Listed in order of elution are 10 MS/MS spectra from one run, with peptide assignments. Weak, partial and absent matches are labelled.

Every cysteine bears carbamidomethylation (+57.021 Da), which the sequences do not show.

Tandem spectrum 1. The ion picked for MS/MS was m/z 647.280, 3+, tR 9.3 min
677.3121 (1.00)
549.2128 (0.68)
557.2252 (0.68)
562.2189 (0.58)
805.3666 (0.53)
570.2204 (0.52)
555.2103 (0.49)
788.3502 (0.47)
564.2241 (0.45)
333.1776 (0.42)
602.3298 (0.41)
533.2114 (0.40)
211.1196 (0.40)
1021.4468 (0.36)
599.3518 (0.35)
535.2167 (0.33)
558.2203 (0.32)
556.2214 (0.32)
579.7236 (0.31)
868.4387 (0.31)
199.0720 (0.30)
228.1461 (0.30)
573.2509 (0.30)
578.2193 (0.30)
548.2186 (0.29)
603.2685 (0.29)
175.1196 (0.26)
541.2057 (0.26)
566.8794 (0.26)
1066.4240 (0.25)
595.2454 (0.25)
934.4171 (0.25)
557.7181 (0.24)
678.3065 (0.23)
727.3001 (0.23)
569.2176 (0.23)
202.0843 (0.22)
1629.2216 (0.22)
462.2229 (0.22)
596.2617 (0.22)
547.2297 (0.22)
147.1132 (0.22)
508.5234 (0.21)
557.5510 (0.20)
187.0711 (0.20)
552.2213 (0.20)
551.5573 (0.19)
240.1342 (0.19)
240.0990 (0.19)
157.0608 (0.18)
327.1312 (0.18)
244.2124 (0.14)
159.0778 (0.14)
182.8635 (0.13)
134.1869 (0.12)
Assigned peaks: no ion series assigned
Match: no confident match

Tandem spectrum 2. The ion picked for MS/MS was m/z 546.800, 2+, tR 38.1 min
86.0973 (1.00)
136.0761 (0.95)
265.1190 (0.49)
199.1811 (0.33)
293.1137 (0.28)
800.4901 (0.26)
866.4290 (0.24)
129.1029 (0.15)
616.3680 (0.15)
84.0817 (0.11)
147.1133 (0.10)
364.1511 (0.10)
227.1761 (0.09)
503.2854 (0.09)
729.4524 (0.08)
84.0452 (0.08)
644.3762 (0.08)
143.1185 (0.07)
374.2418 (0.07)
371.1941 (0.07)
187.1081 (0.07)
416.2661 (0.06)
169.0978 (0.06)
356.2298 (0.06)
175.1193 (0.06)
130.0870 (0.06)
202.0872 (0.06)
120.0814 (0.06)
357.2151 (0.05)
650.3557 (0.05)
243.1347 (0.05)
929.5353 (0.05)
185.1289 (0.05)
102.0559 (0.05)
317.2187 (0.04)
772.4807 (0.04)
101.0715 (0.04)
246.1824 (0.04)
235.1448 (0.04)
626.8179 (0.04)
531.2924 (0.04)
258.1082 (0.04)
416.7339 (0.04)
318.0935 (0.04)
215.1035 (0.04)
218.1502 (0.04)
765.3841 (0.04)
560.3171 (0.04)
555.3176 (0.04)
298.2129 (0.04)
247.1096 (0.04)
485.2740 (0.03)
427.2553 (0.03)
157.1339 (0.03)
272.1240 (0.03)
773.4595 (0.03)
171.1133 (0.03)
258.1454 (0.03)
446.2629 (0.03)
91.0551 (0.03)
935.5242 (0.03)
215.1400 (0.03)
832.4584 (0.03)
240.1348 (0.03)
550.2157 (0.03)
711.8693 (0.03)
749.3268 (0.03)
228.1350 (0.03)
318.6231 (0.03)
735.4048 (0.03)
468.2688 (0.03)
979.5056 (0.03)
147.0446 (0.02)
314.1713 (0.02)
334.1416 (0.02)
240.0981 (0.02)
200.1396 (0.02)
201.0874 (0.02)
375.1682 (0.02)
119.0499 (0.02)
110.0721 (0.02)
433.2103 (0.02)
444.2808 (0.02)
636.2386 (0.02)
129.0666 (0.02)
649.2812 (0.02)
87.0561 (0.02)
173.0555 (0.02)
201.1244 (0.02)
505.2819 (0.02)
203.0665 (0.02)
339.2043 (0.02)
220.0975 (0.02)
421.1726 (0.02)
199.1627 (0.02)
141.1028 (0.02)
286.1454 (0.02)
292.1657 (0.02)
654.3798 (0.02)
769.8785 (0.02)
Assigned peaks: {"y1 +K": 147.1133, "y2 +V": 246.1824, "y3 +Q": 374.2418, "y4 +E": 503.2854, "y5 +L": 616.3680, "y6 +L": 729.4524, "y7 +A": 800.4901, "y8 +E": 929.5353, "b2 +YE": 293.1137, "b3 +A": 364.1511, "y1-H2O": 129.1029, "y1-NH3": 130.0870, "y3-H2O": 356.2298, "y3-NH3": 357.2151, "y4-H2O": 485.2740, "a2": 265.1190, "internal AL-CO": 157.1339, "internal AL": 185.1289, "internal LL-CO": 199.1811, "internal QV-CO": 200.1396, "internal EA": 201.0874, "internal LE-CO": 215.1400, "internal LL": 227.1761, "internal QV": 228.1350, "internal EQ-H2O": 240.0981, "internal LE": 243.1347, "internal EQ": 258.1082, "internal ALL": 298.2129, "internal EAL": 314.1713, "internal LEQ": 371.1941, "internal EALL": 427.2553, "E-H2O immonium": 84.0452, "K-NH3 immonium": 84.0817, "L/I immonium": 86.0973, "Q immonium": 101.0715, "E immonium": 102.0559, "Y immonium": 136.0761}
Match: YEALLEQVK
Estimated confidence: 99%
PTMs: none; Intensity explained: 69%

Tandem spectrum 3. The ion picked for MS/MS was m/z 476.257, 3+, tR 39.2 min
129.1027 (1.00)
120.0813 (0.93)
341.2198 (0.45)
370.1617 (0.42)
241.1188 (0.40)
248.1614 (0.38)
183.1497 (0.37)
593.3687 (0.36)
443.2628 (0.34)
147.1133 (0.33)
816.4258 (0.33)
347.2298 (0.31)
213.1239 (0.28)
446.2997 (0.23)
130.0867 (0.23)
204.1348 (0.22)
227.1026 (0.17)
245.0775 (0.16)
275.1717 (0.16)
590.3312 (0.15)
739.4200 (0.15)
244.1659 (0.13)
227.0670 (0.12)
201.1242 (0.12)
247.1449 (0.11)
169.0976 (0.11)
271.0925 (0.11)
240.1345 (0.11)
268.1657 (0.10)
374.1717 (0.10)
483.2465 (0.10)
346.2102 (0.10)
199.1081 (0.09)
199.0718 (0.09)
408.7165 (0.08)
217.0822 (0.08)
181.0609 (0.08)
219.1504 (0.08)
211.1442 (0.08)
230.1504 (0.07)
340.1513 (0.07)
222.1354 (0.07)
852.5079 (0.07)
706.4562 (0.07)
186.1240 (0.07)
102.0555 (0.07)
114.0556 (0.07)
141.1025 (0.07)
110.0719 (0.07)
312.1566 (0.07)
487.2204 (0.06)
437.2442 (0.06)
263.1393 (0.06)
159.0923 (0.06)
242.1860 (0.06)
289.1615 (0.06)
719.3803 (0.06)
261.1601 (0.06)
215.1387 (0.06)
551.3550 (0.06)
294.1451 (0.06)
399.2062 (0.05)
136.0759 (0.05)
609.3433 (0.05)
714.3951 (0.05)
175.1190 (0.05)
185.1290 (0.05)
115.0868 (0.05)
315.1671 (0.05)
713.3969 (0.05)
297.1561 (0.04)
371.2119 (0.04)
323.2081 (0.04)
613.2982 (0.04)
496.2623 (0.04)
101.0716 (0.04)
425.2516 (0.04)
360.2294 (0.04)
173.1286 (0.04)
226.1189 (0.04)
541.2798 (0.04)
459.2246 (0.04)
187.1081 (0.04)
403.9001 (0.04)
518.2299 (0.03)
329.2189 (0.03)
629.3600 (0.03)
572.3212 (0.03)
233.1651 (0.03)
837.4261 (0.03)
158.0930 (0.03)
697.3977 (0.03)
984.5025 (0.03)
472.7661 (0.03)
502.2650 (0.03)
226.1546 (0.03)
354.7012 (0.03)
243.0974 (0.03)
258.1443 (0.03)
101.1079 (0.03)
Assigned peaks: no ion series assigned
Match: no confident match

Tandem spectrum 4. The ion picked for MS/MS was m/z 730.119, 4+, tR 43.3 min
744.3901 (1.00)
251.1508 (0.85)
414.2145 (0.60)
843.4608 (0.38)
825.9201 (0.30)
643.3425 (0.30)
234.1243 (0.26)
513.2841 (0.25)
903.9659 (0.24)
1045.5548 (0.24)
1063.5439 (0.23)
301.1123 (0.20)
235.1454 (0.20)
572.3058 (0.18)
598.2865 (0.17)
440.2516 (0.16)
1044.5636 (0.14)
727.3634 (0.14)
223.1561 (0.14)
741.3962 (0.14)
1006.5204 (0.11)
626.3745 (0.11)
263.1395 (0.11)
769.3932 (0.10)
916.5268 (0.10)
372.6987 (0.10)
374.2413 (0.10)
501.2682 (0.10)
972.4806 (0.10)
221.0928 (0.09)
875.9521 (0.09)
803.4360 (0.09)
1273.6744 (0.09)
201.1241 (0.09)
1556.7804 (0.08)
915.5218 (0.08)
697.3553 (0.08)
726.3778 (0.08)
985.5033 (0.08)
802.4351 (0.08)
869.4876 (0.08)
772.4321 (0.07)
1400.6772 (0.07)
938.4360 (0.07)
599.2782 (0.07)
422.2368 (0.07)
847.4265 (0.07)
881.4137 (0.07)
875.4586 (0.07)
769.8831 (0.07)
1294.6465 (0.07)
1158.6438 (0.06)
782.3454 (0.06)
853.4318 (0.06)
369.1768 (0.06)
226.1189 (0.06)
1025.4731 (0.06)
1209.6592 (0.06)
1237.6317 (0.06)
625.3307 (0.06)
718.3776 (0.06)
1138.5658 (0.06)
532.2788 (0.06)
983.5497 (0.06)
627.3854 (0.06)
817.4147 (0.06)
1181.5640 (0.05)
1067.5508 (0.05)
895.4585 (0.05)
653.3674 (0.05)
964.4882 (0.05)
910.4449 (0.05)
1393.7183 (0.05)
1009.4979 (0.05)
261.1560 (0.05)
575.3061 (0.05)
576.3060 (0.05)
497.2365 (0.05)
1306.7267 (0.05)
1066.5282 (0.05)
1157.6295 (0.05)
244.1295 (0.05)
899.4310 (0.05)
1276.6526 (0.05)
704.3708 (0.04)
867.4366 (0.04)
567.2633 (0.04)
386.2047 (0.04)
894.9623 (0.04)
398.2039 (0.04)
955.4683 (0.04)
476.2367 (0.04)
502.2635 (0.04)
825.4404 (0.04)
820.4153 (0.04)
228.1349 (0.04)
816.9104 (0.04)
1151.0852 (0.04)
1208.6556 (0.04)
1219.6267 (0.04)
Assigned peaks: no ion series assigned
Match: no confident match
Several fragments fit a peptide of similar m/z: ANDIELNIVEAEK, charge 2, m/z 729.38; its peaks: b3 301.1123, y4 476.2367, y5 575.3061, y7 802.4351, y9 1044.5636

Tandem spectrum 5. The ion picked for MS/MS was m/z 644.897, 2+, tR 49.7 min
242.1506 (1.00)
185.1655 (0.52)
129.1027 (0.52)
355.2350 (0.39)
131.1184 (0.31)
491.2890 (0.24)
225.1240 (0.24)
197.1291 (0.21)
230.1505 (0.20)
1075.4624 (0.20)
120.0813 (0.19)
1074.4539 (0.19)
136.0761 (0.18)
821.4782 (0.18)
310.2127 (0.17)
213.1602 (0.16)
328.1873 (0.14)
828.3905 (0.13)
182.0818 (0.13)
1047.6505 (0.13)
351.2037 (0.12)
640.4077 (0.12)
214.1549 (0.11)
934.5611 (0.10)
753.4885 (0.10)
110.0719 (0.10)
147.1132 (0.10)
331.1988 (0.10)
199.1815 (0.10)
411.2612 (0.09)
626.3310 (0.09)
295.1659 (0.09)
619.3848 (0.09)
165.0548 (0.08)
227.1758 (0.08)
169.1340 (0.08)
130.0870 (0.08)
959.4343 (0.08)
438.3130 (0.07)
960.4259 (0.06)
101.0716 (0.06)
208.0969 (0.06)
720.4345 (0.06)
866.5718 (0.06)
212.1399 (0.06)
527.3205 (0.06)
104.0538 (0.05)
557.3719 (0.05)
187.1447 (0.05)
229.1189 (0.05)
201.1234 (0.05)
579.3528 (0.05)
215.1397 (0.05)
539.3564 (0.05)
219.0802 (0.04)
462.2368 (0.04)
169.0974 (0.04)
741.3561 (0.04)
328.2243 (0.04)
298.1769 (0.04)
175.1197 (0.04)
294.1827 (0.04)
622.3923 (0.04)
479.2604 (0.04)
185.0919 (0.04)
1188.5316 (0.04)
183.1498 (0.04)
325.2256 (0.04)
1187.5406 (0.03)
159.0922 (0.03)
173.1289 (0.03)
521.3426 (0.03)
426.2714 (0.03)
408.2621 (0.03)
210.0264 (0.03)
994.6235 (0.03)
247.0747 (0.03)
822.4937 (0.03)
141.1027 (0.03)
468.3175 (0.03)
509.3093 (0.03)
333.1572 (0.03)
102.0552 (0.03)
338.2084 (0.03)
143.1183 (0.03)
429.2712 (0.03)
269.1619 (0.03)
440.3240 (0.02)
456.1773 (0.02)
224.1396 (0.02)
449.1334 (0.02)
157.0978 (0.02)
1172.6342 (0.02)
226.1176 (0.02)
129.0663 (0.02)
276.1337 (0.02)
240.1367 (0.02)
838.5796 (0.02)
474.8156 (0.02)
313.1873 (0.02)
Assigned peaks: no ion series assigned
Match: not identified

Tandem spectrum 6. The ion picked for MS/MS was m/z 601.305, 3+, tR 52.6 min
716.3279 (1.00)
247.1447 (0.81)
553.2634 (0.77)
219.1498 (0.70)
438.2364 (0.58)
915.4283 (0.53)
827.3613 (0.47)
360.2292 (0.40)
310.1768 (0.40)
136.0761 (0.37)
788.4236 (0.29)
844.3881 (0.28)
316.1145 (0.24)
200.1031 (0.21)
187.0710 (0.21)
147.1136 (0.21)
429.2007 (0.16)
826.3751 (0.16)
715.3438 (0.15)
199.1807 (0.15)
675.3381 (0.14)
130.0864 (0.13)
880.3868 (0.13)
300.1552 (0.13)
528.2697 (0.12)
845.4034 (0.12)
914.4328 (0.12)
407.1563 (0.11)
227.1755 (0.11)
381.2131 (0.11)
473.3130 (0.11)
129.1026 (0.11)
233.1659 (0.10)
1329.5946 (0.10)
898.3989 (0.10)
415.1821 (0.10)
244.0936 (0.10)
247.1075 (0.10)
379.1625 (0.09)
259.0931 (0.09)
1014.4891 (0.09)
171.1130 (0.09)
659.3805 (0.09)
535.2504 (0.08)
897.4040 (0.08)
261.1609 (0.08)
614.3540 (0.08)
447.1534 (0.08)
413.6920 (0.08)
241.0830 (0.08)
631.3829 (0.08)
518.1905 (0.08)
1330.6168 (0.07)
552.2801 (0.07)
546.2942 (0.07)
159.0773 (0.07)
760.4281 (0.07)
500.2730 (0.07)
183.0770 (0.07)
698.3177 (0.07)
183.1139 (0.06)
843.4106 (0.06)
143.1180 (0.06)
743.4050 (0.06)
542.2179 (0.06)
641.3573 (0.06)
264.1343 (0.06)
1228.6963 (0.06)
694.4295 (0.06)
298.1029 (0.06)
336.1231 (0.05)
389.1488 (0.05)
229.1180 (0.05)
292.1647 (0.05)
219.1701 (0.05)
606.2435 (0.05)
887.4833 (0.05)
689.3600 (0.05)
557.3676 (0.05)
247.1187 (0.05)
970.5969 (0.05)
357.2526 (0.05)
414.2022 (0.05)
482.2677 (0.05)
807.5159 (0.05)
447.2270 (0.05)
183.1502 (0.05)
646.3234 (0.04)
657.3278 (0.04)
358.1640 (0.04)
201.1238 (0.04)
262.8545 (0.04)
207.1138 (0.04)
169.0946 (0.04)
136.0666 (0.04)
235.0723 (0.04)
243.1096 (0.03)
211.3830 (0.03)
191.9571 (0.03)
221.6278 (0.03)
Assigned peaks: no ion series assigned
Match: unknown
Several fragments fit a peptide of similar m/z: VFILGEEVAQYNGAYK, charge 3, m/z 600.98; its peaks: y1 147.1136, b2 247.1447, y2 310.1768, b3 360.2292, y3 381.2131, y4 438.2364, b4 473.3130, y5 552.2801, b6 659.3805, y6 715.3438, b7 788.4236, b8 887.4833, y8 914.4328

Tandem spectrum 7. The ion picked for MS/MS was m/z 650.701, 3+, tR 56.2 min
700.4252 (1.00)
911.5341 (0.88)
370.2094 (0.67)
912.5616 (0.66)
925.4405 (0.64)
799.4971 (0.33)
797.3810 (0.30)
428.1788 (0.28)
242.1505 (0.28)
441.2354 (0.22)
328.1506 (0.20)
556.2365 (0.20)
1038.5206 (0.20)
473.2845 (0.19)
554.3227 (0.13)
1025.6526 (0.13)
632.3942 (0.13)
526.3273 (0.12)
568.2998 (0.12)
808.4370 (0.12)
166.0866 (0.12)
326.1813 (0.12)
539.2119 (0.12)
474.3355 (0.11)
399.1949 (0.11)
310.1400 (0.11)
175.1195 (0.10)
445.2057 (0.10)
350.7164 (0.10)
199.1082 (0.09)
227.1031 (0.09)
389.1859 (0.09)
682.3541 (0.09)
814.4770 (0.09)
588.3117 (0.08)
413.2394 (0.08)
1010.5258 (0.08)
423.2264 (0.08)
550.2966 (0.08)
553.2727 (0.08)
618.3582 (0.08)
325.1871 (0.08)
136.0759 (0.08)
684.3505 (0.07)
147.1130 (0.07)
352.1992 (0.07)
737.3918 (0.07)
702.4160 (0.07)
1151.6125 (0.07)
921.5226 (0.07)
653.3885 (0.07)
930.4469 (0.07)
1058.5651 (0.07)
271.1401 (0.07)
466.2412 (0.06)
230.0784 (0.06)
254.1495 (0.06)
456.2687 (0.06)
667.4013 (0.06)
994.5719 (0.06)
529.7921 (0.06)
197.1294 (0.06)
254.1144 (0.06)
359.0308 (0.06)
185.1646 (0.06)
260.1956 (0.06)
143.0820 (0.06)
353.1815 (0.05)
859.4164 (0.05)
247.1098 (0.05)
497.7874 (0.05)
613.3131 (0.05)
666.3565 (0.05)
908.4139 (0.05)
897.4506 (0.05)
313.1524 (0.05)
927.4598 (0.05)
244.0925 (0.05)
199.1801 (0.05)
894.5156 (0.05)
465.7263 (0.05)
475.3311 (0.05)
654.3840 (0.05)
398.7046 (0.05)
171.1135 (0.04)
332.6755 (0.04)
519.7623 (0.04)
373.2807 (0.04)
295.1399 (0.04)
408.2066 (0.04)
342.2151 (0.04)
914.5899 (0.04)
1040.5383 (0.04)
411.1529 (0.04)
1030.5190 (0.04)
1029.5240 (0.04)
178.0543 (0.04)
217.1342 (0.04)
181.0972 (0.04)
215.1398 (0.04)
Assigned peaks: no ion series assigned
Match: not identified

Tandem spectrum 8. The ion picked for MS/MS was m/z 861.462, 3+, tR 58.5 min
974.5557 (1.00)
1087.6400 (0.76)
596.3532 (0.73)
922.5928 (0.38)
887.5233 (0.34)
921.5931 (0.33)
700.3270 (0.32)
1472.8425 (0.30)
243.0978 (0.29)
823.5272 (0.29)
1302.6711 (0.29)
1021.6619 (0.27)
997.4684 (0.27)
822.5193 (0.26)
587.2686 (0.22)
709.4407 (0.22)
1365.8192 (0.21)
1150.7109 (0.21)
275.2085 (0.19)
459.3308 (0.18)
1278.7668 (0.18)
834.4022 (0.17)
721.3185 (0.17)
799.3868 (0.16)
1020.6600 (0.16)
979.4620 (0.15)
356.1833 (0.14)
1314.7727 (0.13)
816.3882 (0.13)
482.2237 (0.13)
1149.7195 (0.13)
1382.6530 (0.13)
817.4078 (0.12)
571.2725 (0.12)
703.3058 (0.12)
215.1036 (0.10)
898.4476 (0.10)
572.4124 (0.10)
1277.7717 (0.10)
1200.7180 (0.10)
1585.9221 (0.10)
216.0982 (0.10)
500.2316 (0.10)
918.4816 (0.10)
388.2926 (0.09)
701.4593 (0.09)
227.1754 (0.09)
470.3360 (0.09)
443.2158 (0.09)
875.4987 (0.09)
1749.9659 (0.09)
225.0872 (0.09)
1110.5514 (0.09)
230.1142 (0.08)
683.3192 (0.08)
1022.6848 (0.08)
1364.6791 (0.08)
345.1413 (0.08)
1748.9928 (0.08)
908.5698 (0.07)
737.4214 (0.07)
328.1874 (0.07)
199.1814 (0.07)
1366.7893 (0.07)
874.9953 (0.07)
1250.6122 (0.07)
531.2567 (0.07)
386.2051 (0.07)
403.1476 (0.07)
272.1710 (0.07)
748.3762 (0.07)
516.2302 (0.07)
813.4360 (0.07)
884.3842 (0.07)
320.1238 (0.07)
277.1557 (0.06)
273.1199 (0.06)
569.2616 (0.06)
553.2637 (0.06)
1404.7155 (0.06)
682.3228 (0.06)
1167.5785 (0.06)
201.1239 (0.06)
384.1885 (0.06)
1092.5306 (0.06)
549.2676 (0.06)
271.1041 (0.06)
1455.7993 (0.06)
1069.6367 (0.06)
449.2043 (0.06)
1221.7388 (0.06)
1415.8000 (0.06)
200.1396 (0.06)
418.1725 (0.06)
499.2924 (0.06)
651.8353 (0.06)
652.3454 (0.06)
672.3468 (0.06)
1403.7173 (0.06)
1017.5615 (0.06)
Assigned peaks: no ion series assigned
Match: no reliable match

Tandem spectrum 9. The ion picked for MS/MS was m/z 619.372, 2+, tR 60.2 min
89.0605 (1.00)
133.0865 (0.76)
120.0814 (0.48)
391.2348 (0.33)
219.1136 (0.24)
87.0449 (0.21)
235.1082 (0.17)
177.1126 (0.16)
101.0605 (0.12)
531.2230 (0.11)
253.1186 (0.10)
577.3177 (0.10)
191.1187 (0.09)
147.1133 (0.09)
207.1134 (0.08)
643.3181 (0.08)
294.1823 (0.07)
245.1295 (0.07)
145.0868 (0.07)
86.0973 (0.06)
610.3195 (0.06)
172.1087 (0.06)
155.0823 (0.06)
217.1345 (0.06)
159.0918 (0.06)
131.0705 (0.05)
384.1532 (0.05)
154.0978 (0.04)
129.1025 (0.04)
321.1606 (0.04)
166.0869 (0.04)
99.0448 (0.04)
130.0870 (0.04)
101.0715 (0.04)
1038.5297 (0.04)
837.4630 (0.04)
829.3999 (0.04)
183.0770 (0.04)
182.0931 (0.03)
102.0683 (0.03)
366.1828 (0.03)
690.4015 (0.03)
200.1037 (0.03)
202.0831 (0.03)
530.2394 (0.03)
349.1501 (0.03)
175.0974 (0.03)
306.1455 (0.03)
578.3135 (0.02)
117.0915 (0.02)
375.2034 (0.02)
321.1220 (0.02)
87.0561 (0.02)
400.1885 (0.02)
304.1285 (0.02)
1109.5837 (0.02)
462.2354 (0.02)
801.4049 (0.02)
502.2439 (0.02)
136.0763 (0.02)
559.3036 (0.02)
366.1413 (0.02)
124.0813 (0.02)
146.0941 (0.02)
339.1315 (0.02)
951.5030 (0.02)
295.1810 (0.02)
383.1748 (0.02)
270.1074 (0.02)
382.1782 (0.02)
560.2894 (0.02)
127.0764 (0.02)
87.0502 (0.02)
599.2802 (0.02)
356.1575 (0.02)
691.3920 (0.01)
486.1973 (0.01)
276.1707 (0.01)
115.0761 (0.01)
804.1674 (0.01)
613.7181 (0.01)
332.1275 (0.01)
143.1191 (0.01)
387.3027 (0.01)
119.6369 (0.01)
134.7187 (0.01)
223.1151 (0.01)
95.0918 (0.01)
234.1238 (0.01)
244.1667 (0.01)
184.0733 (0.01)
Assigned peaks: no ion series assigned
Match: unassigned
Several fragments fit a peptide of similar m/z: QASNFLWPFK, charge 2, m/z 619.32; its peaks: y1 147.1133, b2 200.1037, y2 294.1823, y3 391.2348, y4 577.3177, y5 690.4015, y6 837.4630, y7 951.5030, y9 1109.5837

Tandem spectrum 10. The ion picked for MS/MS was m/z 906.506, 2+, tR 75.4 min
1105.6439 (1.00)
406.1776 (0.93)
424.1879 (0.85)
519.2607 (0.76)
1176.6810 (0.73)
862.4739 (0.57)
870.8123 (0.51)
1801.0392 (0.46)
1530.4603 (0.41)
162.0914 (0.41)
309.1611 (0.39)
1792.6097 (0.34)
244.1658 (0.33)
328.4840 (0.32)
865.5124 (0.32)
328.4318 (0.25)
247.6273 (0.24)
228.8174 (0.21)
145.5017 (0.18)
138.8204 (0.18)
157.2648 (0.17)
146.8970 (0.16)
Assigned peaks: no ion series assigned
Match: unidentified

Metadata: The biological source of the sample is Fusarium graminearum. Experimental condition: extract: stress granule-enriched fraction. The enzyme used for digestion was trypsin. The instrument in this experiment was Q Exactive.